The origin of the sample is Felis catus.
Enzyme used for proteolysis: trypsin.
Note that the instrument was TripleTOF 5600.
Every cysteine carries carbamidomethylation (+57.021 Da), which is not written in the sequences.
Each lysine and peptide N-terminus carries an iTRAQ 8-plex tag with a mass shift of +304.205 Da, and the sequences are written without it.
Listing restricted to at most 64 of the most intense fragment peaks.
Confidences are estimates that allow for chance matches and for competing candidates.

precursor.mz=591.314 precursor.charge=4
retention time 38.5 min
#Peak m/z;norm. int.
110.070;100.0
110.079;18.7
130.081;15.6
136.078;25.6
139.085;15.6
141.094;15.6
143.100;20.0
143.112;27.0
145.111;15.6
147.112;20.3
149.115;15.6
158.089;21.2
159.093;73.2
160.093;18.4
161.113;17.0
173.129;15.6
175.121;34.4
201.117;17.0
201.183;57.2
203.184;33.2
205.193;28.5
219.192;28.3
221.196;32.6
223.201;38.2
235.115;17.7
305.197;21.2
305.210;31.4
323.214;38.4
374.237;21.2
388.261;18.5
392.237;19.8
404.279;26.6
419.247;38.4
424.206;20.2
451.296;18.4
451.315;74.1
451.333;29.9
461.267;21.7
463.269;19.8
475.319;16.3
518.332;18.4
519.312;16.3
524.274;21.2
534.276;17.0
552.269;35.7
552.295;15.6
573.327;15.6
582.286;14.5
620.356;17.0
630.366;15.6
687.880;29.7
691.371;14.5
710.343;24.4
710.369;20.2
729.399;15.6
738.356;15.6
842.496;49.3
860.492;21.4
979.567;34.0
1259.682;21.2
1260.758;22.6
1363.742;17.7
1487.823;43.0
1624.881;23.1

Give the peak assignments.
  175.121 y(1) +R
  860.492 y(7)
  630.366 y(11) 2+
  687.880 y(12) 2+ +D
  1487.823 y(13) +L
  1624.881 y(14) +H
  392.237 b(1) +S
  552.269 b(2) +C
  738.356 b(3) +W
  158.089 y(1)-NH3
  842.496 y(7)-H2O
  524.274 a(2)
  710.369 a(3)
  110.070 imm(H)
  159.093 imm(W)
  305.210 intact tag

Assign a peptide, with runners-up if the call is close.
SCWHLDAATRPSFLQLR - 0.99